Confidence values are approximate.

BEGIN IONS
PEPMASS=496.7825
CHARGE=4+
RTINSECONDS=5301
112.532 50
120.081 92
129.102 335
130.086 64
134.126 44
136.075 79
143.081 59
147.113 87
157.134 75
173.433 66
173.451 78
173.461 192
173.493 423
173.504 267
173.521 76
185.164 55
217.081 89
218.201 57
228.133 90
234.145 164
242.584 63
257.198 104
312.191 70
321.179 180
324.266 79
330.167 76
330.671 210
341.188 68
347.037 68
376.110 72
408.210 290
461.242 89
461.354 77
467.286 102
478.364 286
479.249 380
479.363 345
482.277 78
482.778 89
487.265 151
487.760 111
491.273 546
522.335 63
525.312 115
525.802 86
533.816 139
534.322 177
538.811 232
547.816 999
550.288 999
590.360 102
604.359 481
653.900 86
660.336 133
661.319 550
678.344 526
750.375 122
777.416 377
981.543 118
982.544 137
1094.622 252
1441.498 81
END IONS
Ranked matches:
  KKPAGPSVSELIVQAASSSK: very high, 99%
PTMs: none | Molecular formula: C86H150N24O29 | Monoisotopic mass: 1983.1001 Da | Intensity explained: 65% | Observed mass: 1983.101 Da
Peaks accounted for: 547.816 -> b(11) 2+, 550.288 -> y(6), 661.319 -> y(7)-NH3, 491.273 -> b(10) 2+, 678.344 -> y(7), 604.359 -> b(12) 2+, 479.249 -> y(5), 777.416 -> y(8), 129.102 -> b(2) 2+, 408.210 -> y(4), 1094.622 -> b(11), 538.811 -> b(11)-H2O 2+, 330.671 -> y(7)-H2O 2+, 321.179 -> y(3), 234.145 -> y(2), 982.544 -> b(10) 13C, 660.336 -> y(7)-H2O, 981.543 -> b(10), 257.198 -> b(2), 228.133 -> int(VQ), 217.081 -> int(SE), 461.242 -> y(5)-H2O, 147.113 -> y(1), 653.900 -> b(13) 2+, 330.167 -> int(SEL), 130.086 -> y(1)-NH3, 143.081 -> int(AA)

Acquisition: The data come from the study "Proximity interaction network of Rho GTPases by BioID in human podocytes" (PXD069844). Taxonomy: Homo sapiens. Digestion of the proteins employed trypsin. Instrument = Orbitrap Fusion.